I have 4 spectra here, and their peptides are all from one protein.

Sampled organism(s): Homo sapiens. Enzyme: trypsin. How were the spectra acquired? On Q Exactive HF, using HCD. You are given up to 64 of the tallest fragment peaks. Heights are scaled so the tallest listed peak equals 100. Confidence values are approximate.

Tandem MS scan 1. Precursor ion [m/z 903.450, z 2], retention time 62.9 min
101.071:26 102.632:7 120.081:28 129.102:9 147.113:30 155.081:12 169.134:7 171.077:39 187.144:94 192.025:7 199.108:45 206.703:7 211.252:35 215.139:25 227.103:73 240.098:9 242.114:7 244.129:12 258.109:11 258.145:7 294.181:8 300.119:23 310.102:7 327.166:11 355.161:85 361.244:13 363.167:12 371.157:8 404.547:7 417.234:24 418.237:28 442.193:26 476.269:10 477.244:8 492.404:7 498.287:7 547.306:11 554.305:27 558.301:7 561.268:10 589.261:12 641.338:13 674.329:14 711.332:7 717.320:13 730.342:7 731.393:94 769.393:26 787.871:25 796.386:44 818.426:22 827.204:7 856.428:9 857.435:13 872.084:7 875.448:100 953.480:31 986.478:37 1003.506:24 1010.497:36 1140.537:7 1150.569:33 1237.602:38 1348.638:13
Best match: TIPEQSFQGSPSADTLK
Confidence: high
Also possible: none in contention
Ion assignments:
ion	m/z
imm. Q	101.071
imm. F	120.081
y1-H2O	129.102
y1	147.113
a2	187.144
internal-PE-CO	199.108
b2	215.139
internal-PE	227.103
internal-EQ-H2O	240.098
internal-GSP	242.114
internal-EQ	258.109
b3-H2O	294.181
internal-PEQ	355.161
y3	361.244
internal-QSF	363.167
internal-PSAD	371.157
internal-PEQS	442.193
y4	476.269
y5	547.306
internal-PEQSF	589.261
y13-H2O^2	674.329
internal-PEQSFQ	717.320
y7	731.393
y15-NH3^2	787.871
y15^2	796.386
y8	818.426
y9-H2O	857.435
y9	875.448
y10-NH3	986.478
y10	1003.506
y11	1150.569
y12	1237.602
y13-NH3	1348.638

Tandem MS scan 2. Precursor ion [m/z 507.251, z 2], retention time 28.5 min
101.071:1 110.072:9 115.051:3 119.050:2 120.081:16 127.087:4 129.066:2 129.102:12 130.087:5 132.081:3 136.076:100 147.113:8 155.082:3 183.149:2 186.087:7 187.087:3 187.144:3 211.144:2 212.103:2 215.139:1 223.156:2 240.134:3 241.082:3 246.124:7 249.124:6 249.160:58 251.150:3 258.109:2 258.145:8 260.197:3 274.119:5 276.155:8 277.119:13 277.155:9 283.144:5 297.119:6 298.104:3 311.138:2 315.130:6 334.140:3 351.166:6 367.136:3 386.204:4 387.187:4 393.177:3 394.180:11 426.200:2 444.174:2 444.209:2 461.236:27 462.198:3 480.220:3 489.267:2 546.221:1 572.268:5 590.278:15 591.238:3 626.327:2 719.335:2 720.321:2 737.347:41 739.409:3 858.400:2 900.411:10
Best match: LYFEGQEK
Confidence: high
Also possible: none in contention
Ion assignments:
ion	m/z
imm. Q	101.071
imm. F	120.081
y1-H2O	129.102
y1-NH3	130.087
imm. Y	136.076
y1	147.113
internal-GQ	186.087
internal-FE-CO	249.124
a2	249.160
internal-QE	258.109
y2-H2O	258.145
y2	276.155
internal-FE	277.119
b2	277.155
internal-YF-CO	283.144
internal-EGQ-H2O	297.119
internal-YF	311.138
internal-EGQ	315.130
internal-FEG	334.140
y3-H2O	386.204
y3-NH3	387.187
internal-EGQE	444.174
y4-NH3	444.209
y4	461.236
internal-FEGQ	462.198
y5-H2O	572.268
y5	590.278
y6-H2O	719.335
y6-NH3	720.321
y6	737.347
y7	900.411

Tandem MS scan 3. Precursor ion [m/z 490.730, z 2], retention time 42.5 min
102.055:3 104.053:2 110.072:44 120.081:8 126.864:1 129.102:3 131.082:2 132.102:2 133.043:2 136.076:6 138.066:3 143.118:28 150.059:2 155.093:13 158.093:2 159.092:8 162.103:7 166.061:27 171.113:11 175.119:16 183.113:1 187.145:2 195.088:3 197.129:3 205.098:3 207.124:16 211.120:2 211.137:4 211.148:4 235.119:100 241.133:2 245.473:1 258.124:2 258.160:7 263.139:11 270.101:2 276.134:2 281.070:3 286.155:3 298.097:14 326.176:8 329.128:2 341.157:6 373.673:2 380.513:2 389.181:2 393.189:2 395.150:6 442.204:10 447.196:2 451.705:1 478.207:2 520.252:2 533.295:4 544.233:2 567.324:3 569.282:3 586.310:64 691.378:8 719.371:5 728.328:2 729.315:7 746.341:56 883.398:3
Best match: PHC[Carbamidomethyl]PAGWR
Confidence: fairly high
Also possible: none in contention
Ion assignments:
ion	m/z
imm. H	110.072
imm. C(cam)	133.043
y1-NH3	158.093
imm. W	159.092
y1	175.119
a2	207.124
b2	235.119
internal-HC[Carbamidomethyl]-CO	270.101
internal-HC[Carbamidomethyl]	298.097
internal-C[Carbamidomethyl]PA	329.128
y6^2	373.673
b3	395.150
y7^2	442.204
y5-NH3	569.282
y5	586.310
y6-NH3	729.315
y6	746.341
y7	883.398

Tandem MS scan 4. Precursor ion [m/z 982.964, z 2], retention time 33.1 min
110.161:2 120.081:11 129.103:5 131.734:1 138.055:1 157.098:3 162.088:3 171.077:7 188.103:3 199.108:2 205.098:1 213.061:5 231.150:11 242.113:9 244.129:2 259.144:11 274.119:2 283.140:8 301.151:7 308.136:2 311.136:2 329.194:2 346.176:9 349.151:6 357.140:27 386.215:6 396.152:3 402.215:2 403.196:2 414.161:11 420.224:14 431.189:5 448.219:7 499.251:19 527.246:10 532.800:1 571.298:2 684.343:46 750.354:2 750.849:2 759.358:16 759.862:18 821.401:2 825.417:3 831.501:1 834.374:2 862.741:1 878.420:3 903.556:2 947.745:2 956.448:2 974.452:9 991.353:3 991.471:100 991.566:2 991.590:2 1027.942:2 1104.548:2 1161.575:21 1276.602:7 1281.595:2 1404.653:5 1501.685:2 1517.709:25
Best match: GVSGFP[Oxidation]GADGIP[Oxidation]GHP[Oxidation]GQGGPR
Confidence: fairly high
Also possible: none in contention
Ion assignments:
ion	m/z
imm. F	120.081
a2	129.103
b2	157.098
internal-P[Oxidation]G	171.077
internal-GF	205.098
internal-P[Oxidation]GA	242.113
b3	244.129
b4-H2O	283.140
b4	301.151
internal-P[Oxidation]GH	308.136
y3	329.194
internal-P[Oxidation]GAD	357.140
y4	386.215
internal-P[Oxidation]GADG	414.161
a5	420.224
b5	448.219
internal-P[Oxidation]GADGI	527.246
y6	571.298
y7	684.343
y16-H2O^2	750.354
y16-NH3^2	750.849
y16^2	759.358
y16^2 iso1	759.862
y8	821.401
y9	878.420
b11-H2O	956.448
b11	974.452
y10	991.471
y11	1104.548
y12	1161.575
y13	1276.602
b14	1281.595
y15	1404.653
y16	1517.709

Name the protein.
Collagen alpha-2(IV) chain (COL4A2, P08572).